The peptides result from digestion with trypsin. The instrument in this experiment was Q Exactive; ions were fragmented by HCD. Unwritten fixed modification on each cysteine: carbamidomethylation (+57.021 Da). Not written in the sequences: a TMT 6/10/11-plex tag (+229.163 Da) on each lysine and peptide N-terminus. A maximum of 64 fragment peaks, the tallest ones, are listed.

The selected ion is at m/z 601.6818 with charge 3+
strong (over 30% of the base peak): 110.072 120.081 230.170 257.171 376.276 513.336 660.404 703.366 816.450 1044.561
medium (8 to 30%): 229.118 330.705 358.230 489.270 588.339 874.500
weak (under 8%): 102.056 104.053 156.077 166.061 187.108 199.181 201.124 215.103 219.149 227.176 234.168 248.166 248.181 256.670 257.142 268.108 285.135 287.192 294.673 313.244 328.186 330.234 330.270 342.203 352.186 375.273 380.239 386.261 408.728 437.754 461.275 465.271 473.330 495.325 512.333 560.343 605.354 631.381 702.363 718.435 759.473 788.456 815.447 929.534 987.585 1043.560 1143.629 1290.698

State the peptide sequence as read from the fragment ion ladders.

Neutral precursor mass: 1802.024 Da, from m/z 601.6818 at charge 3+.

y series, read from the C-terminus, starting from water plus a proton (19.018):
y1 376.276: +357.258 = K(+229.16)
y2 513.336: +137.060 = H
y3 660.404: +147.068 = F
y4 759.473: +99.069 = V
y5 874.500: +115.027 = D
y6 987.585: +113.085 = L/I
Remainder from the last y ion to MH+: 815.45 = a gap that this step does not resolve

Reading from the N-terminal end, the b series starts at a proton (1.007):
b1 287.192: +286.185 = G with the terminal +229.16
b2 358.230: +71.038 = A
b3 489.270: +131.040 = M
b4 588.339: +99.069 = V
b5 703.366: +115.027 = D
b6 816.450: +113.084 = L/I
b7 929.534: +113.084 = L/I
b8 1044.561: +115.027 = D
b9 1143.629: +99.068 = V
b10 1290.698: +147.069 = F
Step from the final b ion to the whole peptide (MH+ - H2O): 494.32 = a gap that may be H + K(+229.16) (this step gives no order)

The spectrum is assigned to GAMVDLIDVFHK, calculated mass 1802.017 Da. The ladders do not distinguish L from I.

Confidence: 99%
Annotated peaks: y1 376.276, y2 513.336, y2++ 257.171, y3 660.404, y3++ 330.705, y4 759.473, y4++ 380.239, y5 874.500, y5++ 437.754, y6 987.585, b1 287.192, b2 358.230, b3 489.270, b4 588.339, b5 703.366, b6 816.450, b7 929.534, b8 1044.561, b9 1143.629, b10 1290.698, y2-H2O 495.325, a2 330.234, a3 461.275, a4 560.343, a6 788.456, internal VD-CO 187.108, internal LI-CO 199.181, internal DL-CO 201.124, internal VD 215.103, internal LI 227.176, internal DL 229.118, internal FH-CO 257.142, internal FH 285.135, internal VDL 328.186, internal DLI 342.203, immonium M 104.053, immonium H 110.072, immonium F 120.081, whole tag 230.170